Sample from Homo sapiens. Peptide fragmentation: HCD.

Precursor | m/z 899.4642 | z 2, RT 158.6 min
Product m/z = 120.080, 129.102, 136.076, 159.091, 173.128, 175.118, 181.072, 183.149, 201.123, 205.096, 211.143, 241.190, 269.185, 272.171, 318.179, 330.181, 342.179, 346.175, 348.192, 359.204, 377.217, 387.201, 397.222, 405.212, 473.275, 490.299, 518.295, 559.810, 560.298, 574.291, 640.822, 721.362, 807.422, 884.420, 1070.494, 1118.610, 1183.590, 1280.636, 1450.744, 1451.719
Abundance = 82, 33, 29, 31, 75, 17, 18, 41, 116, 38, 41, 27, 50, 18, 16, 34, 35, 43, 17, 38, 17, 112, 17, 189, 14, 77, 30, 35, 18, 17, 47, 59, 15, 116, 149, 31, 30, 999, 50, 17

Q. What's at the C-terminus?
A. Arginine (R).

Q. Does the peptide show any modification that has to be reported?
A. The answer is no.

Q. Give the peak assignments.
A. F immonium 120.080, Y immonium 136.076, W immonium 159.091, a2 173.128, y1 175.118, IP-CO internal 183.149, b2 201.123, FG internal 205.096, IP internal 211.143, y2 272.171, LFG internal 318.179, b3-H2O 330.181, y3-NH3 342.179, b3 348.192, y3 359.204, a4 377.217, b4-H2O 387.201, PLW internal 397.222, b4 405.212, a5 490.299, b5 518.295, y5 574.291, y10++ 640.822, y6 721.362, y7 884.420, y8 1070.494, y9 1183.590, y10 1280.636, y12 1450.744

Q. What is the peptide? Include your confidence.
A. SLFGIPLWYFSQSPR - confident

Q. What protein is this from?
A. SUN domain-containing protein 1 (SUN1, O94901), residues 642 to 656.

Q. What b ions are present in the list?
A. b2, b3, b4 and b5.

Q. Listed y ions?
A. y1, y2, y3, y5, y6, y7, y8, y9, y10 and y12.

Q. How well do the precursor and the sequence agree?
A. The theoretical value, m/z 899.4698, yields a relative error of -6.2 ppm.